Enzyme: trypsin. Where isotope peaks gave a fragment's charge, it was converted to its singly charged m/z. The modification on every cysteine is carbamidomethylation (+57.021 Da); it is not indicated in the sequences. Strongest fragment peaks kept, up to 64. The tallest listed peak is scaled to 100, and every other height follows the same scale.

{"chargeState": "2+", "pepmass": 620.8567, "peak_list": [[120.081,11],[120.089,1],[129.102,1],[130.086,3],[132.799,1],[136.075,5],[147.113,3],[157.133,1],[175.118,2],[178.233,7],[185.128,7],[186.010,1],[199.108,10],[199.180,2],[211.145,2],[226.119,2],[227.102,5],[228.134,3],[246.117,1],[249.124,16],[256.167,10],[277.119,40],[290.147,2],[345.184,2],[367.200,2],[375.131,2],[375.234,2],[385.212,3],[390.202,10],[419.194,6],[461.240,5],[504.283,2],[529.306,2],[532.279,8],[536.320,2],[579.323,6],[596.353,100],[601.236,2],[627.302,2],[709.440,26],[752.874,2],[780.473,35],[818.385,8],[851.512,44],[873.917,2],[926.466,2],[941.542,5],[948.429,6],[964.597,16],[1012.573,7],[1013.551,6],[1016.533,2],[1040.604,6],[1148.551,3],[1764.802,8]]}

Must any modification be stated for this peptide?
None to report.

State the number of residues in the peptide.
Number of residues: 11.

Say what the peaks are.
175.118 is y_1 +R, 596.353 is y_5, 709.440 is y_6 +L, 780.473 is y_7 +A, 851.512 is y_8 +A, 964.597 is y_9 +I, 277.119 is b_2 +FE, 390.202 is b_3 +I, 461.240 is b_4 +A, 532.279 is b_5 +A, 579.323 is y_5-NH3, 249.124 is a_2, 504.283 is a_5, 157.133 is int. IA-CO, 185.128 is int. IA, 211.145 is int. LP, 226.119 is int. PQ, 228.134 is int. QV, 256.167 is int. IAA, 385.212 is int. EIAA, 120.081 is immonium F

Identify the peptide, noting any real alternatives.
#1 FEIAALPPQVR	firm, 99%

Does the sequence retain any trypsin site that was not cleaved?
Missed cleavages: none.

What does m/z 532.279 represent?
m/z 532.279 represents b_5, namely the first 5 residues (FEIAA), charge 1+.